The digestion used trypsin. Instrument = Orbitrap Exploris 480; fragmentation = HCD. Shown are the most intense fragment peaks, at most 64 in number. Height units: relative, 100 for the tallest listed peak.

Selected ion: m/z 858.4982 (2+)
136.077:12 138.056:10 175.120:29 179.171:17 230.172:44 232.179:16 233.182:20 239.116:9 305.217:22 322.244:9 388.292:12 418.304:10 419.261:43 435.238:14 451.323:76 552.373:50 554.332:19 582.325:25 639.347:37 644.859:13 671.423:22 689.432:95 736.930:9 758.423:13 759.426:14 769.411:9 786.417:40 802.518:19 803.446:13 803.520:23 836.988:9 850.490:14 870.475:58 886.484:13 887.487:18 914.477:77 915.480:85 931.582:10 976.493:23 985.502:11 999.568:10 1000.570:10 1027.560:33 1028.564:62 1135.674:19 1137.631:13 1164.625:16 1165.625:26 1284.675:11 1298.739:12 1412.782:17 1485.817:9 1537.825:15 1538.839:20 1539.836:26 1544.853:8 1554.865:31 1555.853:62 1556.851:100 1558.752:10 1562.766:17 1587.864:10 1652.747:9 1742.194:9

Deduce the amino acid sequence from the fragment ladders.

Precursor m/z 858.4982, charge 2+, neutral mass 1714.982 Da.

y fragments, read from the C-terminus, starting with one water and one proton (19.018):
y1 451.323: +432.305 = K(+304.21)
y2 552.373: +101.050 = T
y3 689.432: +137.059 = H
y4 802.518: +113.086 = L/I
Spacing between the final y ion and MH+: 913.47 = a stretch that the mass alone does not identify

b series, N-terminal end first, starting from the mass of a proton (1.007):
b1 419.261: +418.254 = N with the terminal +304.21
b2 582.325: +163.064 = Y
b3 639.347: +57.022 = G
b4 786.417: +147.070 = F
b5 914.477: +128.060 = Q
b6 1027.560: +113.083 = L/I
b7 1164.625: +137.065 = H
Subtract the last b ion from the whole peptide (MH+, less water): 533.35 = a gap that fits K(+304.21) + T (order open)

Match: [TMTpro]-NYGFQIHTK[TMTpro], calculated mass 1714.965 Da. Telling L from I takes more than these masses.

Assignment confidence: very high
Fragment annotation:
y3 689.432
b5 isotope 915.480
b5 914.477
y1 451.323
y2 552.373
b1 419.261
b4 786.417
b3 639.347
b6 1027.560
b2 582.325
cleaved tag 305.217
y3-H2O 671.423
y4 802.518
a2 554.332
b7 1164.625
a4 758.423
a5 886.484
Imm-Y 136.077
a6 isotope 1000.570
a6 999.568